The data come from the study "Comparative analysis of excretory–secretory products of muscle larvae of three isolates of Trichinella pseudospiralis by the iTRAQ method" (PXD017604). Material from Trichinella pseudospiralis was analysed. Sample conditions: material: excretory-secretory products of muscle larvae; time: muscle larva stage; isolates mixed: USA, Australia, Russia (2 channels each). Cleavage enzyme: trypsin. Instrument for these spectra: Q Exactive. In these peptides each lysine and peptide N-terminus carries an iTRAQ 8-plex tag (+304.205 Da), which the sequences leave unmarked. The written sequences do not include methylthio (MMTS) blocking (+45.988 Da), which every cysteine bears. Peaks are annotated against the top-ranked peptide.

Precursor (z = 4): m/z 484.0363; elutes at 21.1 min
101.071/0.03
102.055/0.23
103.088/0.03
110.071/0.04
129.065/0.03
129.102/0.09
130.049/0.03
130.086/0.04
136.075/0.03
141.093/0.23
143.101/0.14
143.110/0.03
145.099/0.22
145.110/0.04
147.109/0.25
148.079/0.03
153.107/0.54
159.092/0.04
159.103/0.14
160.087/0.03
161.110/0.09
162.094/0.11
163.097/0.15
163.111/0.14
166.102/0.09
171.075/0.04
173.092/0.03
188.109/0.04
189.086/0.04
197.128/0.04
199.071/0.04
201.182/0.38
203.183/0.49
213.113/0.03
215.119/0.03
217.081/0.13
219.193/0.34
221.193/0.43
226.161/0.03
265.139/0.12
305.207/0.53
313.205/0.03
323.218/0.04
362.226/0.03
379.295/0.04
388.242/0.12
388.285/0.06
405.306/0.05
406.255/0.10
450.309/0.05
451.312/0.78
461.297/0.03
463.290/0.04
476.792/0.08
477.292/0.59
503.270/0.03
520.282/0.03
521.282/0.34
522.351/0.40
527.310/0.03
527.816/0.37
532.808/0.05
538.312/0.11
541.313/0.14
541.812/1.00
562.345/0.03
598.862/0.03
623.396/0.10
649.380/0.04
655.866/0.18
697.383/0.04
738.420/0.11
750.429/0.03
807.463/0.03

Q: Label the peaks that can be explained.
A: b4(2+) at 541.81; y1 at 451.31; b3(2+) at 477.29; intact tag at 305.21; y2 at 522.35; b2 at 521.28; E immonium at 102.06; b6(2+) at 655.87; y4 at 738.42; y3 at 623.40; b1 at 406.26; b4-H2O(2+) at 532.81; b7-H2O(2+) at 697.38; b2-H2O at 503.27; y1(2+) at 226.16

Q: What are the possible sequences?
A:
  TDKELDTAK, probability 99%

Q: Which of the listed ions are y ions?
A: y1, y2, y3 and y4.

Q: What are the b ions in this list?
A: b1, b2, b3, b4 and b6.

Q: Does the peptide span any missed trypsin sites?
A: Count: 1. Location: after K3.